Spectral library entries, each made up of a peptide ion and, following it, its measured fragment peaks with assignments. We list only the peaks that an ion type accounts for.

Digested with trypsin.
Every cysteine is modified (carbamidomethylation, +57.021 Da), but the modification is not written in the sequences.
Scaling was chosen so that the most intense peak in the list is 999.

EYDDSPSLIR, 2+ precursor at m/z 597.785
102.055|110 a1, 136.076|705 imm(Y), 173.128|87 SL-CO internal, 175.119|618 y1, 183.113|118 SL-H2O internal, 185.092|80 SP internal, 199.180|238 LI-CO internal, 201.123|221 SL internal
203.066|114 DS internal, 227.175|121 LI internal, 231.061|96 DD internal, 265.118|552 a2, 275.102|296 b2-H2O, 288.203|159 y2, 293.189|119 y5²⁺, 300.082|50 DDS-H2O internal
318.093|75 DDS internal, 390.129|140 b3-H2O, 401.286|92 y3, 488.317|155 y4, 585.371|999 y5, 672.402|691 y6, 787.429|441 y7, 902.455|640 y8
Assignment confidence: 0.99

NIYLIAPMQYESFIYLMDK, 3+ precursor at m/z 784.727
101.071|118 imm(Q), 120.081|710 imm(F), 129.102|384 y1-H2O, 130.086|150 y1-NH3, 136.076|999 imm(Y), 141.102|121 AP-CO internal, 147.113|215 y1, 157.134|117 IA-CO internal
169.097|61 AP internal, 185.128|138 IA internal, 199.180|151 LI-CO internal, 200.139|748 a2, 201.105|145 PM-CO internal, 227.175|69 LI internal, 228.134|391 b2, 229.100|127 PM internal
235.107|57 SF internal, 249.159|229 IY-CO internal, 261.159|68 FI internal, 262.139|144 y2, 277.154|264 IY internal, 348.191|116 SFI internal, 357.159|230 PMQ internal, 376.149|186 y3-NH3
390.237|116 IYL internal, 391.197|450 b3, 393.179|175 y3, 504.281|249 b4, 506.263|173 y4, 617.366|119 b5, 669.325|288 y5, 671.376|61 b6-NH3
688.399|174 b6, 782.411|199 y6, 929.479|127 y7, 1016.512|235 y8, 1145.554|237 y9, 1308.614|198 y10
Assignment confidence: 0.99

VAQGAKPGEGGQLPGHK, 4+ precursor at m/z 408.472
101.071|200 imm(Q), 110.071|377 imm(H), 129.102|999 y1-H2O, 130.086|171 y1-NH3, 143.118|419 a2, 147.113|175 y1, 171.113|241 b2, 219.626|102 y4²⁺
266.161|117 y2-H2O, 284.124|60 PGE internal, 284.172|138 y2, 292.140|160 PGH internal, 341.145|50 PGEG internal, 341.192|153 y3, 420.235|163 y4-H2O, 438.245|872 y4
526.225|119 PGEGGQ internal, 538.777|125 y11²⁺, 551.329|96 y5, 666.852|72 y14²⁺, 667.354|84 y14²⁺ isotope, 722.370|46 y15-NH3²⁺, 722.871|56 y15-NH3²⁺ isotope, 793.430|80 y8
979.490|58 y10, 1076.546|149 y11
Assignment confidence: 0.99

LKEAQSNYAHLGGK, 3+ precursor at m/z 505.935
101.071|59 imm(Q), 102.055|55 imm(E), 110.071|171 imm(H), 129.102|999 y1-H2O, 130.086|104 y1-NH3, 136.076|232 imm(Y), 147.113|214 y1, 186.124|46 y2-H2O
204.134|48 y2, 242.185|62 b2, 261.155|135 y3, 371.229|45 b3, 374.239|144 y4, 511.297|156 y5, 528.765|48 y10-H2O²⁺, 529.259|71 y10-NH3²⁺
582.335|130 y6, 701.855|50 y13²⁺, 745.399|106 y7, 859.442|46 y8, 946.471|108 y9
Assignment confidence: 0.99